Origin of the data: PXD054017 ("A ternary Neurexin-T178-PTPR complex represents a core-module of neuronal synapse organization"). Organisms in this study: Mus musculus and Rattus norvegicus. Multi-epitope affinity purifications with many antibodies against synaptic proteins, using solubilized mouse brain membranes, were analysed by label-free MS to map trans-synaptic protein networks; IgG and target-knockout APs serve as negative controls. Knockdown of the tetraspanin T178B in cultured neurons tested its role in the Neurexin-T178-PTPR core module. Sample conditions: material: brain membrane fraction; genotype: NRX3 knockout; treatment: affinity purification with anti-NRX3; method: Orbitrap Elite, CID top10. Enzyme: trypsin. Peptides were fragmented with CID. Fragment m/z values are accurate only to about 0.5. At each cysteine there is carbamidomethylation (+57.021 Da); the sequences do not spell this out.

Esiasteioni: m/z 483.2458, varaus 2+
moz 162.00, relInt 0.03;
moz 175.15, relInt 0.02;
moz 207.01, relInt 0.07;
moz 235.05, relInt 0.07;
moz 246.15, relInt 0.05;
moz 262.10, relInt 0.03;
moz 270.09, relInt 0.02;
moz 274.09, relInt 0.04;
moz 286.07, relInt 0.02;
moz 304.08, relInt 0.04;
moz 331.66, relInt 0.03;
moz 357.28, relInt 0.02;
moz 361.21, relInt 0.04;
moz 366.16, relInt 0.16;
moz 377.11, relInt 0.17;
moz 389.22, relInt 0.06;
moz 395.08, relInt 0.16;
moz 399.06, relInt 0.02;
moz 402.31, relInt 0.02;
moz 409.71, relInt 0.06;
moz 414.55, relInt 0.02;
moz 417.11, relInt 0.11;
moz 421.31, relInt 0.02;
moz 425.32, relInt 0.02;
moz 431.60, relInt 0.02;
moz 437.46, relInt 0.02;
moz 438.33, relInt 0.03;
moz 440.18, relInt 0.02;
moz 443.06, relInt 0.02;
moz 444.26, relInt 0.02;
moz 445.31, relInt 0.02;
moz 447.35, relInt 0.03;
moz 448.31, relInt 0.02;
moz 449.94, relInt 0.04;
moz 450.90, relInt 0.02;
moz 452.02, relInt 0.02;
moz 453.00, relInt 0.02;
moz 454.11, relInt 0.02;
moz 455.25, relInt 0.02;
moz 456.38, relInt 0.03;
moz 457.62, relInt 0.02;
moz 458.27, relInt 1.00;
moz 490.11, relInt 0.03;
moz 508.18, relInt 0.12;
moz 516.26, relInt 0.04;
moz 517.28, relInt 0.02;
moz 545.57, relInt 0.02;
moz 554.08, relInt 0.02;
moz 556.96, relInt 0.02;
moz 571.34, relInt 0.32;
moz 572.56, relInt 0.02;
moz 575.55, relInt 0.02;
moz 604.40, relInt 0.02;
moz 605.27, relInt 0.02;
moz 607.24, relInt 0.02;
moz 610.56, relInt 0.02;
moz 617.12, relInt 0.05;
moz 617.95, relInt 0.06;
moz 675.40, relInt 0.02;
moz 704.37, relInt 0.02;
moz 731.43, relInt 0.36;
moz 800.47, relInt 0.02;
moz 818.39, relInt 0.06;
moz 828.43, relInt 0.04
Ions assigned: 207.01 (a2+); 235.05 (b2+); 262.10 (y2+); 361.21 (y3+); 366.16 (y6++); 377.11 (b3-H2O+); 395.08 (b3+); 409.71 (y7++); 458.27 (y4+); 490.11 (b4-H2O+); 508.18 (b4+); 571.34 (y5+); 731.43 (y6+); 818.39 (y7+)
Top hit: FSCLPVSR (prob. 0.99)
Chemical formula: C42H68N12O12S; Mass error: -3.1 ppm; Share of listed intensity explained: 66%